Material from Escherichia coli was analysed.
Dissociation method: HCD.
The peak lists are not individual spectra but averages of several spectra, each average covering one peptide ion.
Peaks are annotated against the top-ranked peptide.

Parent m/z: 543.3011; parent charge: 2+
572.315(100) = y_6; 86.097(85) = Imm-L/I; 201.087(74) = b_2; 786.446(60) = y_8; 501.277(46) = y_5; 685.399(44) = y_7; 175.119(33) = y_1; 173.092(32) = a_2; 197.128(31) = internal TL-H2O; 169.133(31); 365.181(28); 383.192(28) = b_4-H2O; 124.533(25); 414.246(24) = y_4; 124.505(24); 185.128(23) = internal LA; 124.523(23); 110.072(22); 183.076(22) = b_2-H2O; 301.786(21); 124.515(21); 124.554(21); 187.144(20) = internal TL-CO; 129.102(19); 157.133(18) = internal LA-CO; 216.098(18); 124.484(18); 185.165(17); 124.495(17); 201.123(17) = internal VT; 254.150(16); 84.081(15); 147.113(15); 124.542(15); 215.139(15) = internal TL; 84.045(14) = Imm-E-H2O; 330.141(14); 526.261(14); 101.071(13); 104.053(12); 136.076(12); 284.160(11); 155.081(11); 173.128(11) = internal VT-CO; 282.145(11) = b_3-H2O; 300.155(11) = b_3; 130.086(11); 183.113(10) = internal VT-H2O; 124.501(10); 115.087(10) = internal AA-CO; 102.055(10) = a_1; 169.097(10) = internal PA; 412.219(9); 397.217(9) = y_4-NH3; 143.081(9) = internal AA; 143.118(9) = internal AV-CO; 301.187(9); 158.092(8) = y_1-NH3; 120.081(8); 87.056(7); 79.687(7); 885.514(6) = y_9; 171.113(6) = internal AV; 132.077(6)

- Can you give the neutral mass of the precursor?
  1084.588 Da, calculated as (m/z − 1.00728) × 2.

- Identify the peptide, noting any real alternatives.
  {"EAVTLASPAAR": "almost certain, 99%"}

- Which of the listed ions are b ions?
  b2 and b3.

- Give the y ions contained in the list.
  y1, y4, y5, y6, y7, y8 and y9.